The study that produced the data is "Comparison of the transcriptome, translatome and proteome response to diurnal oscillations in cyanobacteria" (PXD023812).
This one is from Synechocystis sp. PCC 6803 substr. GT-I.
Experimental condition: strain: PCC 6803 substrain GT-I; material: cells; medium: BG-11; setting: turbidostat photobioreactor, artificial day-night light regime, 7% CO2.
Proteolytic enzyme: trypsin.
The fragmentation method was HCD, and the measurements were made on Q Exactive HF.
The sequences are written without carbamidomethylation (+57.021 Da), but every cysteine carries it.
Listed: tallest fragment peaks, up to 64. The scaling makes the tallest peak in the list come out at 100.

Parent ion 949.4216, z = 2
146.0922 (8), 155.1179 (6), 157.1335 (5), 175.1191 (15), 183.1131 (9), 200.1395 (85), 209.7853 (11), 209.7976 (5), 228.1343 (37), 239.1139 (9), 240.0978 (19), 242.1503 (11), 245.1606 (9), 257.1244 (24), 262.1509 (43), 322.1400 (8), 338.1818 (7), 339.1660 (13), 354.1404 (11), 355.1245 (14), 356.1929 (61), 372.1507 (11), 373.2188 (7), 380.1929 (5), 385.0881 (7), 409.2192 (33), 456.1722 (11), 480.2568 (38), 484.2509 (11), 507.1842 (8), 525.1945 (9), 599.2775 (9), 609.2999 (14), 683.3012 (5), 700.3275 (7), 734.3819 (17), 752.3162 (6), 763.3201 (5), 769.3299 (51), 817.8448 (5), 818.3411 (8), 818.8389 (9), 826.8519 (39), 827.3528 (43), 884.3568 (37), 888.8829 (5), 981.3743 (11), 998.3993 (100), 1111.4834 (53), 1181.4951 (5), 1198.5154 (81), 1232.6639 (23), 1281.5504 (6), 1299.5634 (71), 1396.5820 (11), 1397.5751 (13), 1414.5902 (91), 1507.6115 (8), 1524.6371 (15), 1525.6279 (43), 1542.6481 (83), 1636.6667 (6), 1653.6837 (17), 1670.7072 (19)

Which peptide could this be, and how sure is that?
{"NLQQDTSLNDCEAFSR": 0.99}

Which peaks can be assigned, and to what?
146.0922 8 ?
155.1179 6 ?
157.1335 5 ?
175.1191 15 y1
183.1131 9 ?
200.1395 85 a2
209.7853 11 ?
209.7976 5 ?
228.1343 37 b2
239.1139 9 ?
240.0978 19 ?
242.1503 11 int. LQ
245.1606 9 ?
257.1244 24 int. QQ
262.1509 43 y2
322.1400 8 ?
338.1818 7 b3-H2O
339.1660 13 b3-NH3
354.1404 11 ?
355.1245 14 ?
356.1929 61 b3
372.1507 11 int. QQD
373.2188 7 ?
380.1929 5 ?
385.0881 7 ?
409.2192 33 y3
456.1722 11 ?
480.2568 38 y4
484.2509 11 b4
507.1842 8 ?
525.1945 9 ?
599.2775 9 b5
609.2999 14 y5
683.3012 5 b6-NH3
700.3275 7 b6
734.3819 17 ?
752.3162 6 ?
763.3201 5 y13-NH3²⁺
769.3299 51 y6
817.8448 5 ?
818.3411 8 ?
818.8389 9 ?
826.8519 39 y14-H2O²⁺
827.3528 43 y14-H2O²⁺ isotope
884.3568 37 y7
888.8829 5 ?
981.3743 11 y8-NH3
998.3993 100 y8
1111.4834 53 y9
1181.4951 5 y10-NH3
1198.5154 81 y10
1232.6639 23 ?
1281.5504 6 y11-H2O
1299.5634 71 y11
1396.5820 11 y12-H2O
1397.5751 13 y12-NH3
1414.5902 91 y12
1507.6115 8 ?
1524.6371 15 y13-H2O
1525.6279 43 y13-NH3
1542.6481 83 y13
1636.6667 6 ?
1653.6837 17 y14-NH3
1670.7072 19 y14

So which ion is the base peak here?
Peak at m/z 998.3993, assigned y8: the last 8 residues (NDCEAFSR), charge 1+.

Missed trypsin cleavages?
None.

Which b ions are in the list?
b2, b3, b4, b5 and b6.

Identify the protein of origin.
Ribosome maturation factor RimP (rimP, P72687), residues 44 to 59.